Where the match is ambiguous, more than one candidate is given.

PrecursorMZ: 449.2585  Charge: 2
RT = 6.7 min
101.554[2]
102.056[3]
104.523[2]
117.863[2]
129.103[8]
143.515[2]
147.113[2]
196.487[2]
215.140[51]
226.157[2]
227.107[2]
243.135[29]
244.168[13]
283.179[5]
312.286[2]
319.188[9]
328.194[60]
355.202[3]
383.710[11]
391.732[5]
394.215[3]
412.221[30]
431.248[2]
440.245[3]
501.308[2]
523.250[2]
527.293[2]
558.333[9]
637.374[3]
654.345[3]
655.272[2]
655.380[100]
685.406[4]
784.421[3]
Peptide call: IEPGKEPK, near certain
Elemental formula: C40H68N10O13 | Error: +6.4 ppm | Intensity explained: 91% | Cleavages seen: 6 of 7 | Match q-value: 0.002 | Measured neutral mass: 896.502 Da
Peaks accounted for:
  147.11 y1 +K
  244.17 y2 +P
  501.31 y4 +KE
  558.33 y5 +G
  655.38 y6 +P
  328.19 y6^2
  784.42 y7 +E
  243.14 b2 +IE
  654.35 b6
  129.10 y1-18
  226.16 y2-18
  355.20 y3-18
  637.37 y6-18
  319.19 y6-18^2
  383.71 y7-18^2
  215.14 a2
  440.25 p-18^2
  283.18 internal-PGK
  412.22 internal-EPGK
  102.06 E immonium

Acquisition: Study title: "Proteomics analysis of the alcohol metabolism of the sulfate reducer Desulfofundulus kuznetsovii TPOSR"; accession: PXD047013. This one is from Desulfofundulus sp. TPOSR. Peptides were generated by digestion with trypsin. Mass spectrometer Orbitrap Exploris 480, fragmentation HCD.